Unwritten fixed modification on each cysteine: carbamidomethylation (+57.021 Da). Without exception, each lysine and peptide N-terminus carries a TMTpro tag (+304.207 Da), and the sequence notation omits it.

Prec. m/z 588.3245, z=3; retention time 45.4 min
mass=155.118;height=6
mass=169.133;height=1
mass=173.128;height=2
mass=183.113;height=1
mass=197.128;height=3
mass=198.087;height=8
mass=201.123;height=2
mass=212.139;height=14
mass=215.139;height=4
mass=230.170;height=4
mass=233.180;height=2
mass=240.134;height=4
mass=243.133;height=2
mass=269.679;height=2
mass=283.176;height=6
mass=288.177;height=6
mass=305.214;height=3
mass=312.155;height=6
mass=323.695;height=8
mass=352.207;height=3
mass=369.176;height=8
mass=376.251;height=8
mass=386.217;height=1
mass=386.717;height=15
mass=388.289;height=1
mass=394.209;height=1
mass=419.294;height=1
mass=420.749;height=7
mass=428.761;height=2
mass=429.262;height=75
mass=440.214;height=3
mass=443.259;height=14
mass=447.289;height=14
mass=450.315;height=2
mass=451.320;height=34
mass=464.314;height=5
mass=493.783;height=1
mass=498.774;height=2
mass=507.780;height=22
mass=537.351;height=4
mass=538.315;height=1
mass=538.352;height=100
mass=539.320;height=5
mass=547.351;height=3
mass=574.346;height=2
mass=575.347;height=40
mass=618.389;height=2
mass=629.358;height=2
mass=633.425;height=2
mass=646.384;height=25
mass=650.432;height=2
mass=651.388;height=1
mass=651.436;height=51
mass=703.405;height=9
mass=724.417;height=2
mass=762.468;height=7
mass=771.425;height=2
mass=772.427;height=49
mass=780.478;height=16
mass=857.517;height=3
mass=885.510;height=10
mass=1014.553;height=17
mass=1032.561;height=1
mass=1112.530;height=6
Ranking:
- AAQAGS[Phospho]LEISK (99%)
Theoretical neutral mass: 1761.9523 Da
Share of listed intensity explained: 62%
Neutral mass: 1761.952 Da
Peak labels:
mass=155.118;height=6 (unassigned)
mass=169.133;height=1 (unassigned)
mass=173.128;height=2 (int(IS-CO))
mass=183.113;height=1 (int(IS-H2O))
mass=197.128;height=3 (unassigned)
mass=198.087;height=8 (unassigned)
mass=201.123;height=2 (int(IS))
mass=212.139;height=14 (unassigned)
mass=215.139;height=4 (int(LE-CO))
mass=230.170;height=4 (unassigned)
mass=233.180;height=2 (unassigned)
mass=240.134;height=4 (unassigned)
mass=243.133;height=2 (int(LE))
mass=269.679;height=2 (y_2 2+)
mass=283.176;height=6 (unassigned)
mass=288.177;height=6 (unassigned)
mass=305.214;height=3 (intact tag)
mass=312.155;height=6 (unassigned)
mass=323.695;height=8 (unassigned)
mass=352.207;height=3 (unassigned)
mass=369.176;height=8 (unassigned)
mass=376.251;height=8 (b_1)
mass=386.217;height=1 (unassigned)
mass=386.717;height=15 (unassigned)
mass=388.289;height=1 (unassigned)
mass=394.209;height=1 (unassigned)
mass=419.294;height=1 (a_2)
mass=420.749;height=7 (unassigned)
mass=428.761;height=2 (unassigned)
mass=429.262;height=75 (unassigned)
mass=440.214;height=3 (unassigned)
mass=443.259;height=14 (unassigned)
mass=447.289;height=14 (b_2)
mass=450.315;height=2 (unassigned)
mass=451.320;height=34 (y_1)
mass=464.314;height=5 (unassigned)
mass=493.783;height=1 (unassigned)
mass=498.774;height=2 (unassigned)
mass=507.780;height=22 (unassigned)
mass=537.351;height=4 (unassigned)
mass=538.315;height=1 (unassigned)
mass=538.352;height=100 (y_2)
mass=539.320;height=5 (unassigned)
mass=547.351;height=3 (a_3)
mass=574.346;height=2 (unassigned)
mass=575.347;height=40 (b_3)
mass=618.389;height=2 (a_4)
mass=629.358;height=2 (b_4-NH3)
mass=633.425;height=2 (y_3-H2O)
mass=646.384;height=25 (b_4)
mass=650.432;height=2 (unassigned)
mass=651.388;height=1 (unassigned)
mass=651.436;height=51 (y_3)
mass=703.405;height=9 (b_5)
mass=724.417;height=2 (unassigned)
mass=762.468;height=7 (y_4-H2O)
mass=771.425;height=2 (unassigned)
mass=772.427;height=49 (b_6-H3PO4)
mass=780.478;height=16 (y_4)
mass=857.517;height=3 (unassigned)
mass=885.510;height=10 (b_7-H3PO4)
mass=1014.553;height=17 (b_8-H3PO4)
mass=1032.561;height=1 (unassigned)
mass=1112.530;height=6 (b_8)

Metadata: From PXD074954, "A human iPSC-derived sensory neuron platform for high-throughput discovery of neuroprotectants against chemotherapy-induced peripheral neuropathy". The sample originates from Homo sapiens. The sample: run type: fraction series; extract: Fe-NTA phosphopeptide enrichment; fraction: 20. Proteolysis was carried out with trypsin. These are HCD spectra acquired on Orbitrap Ascend.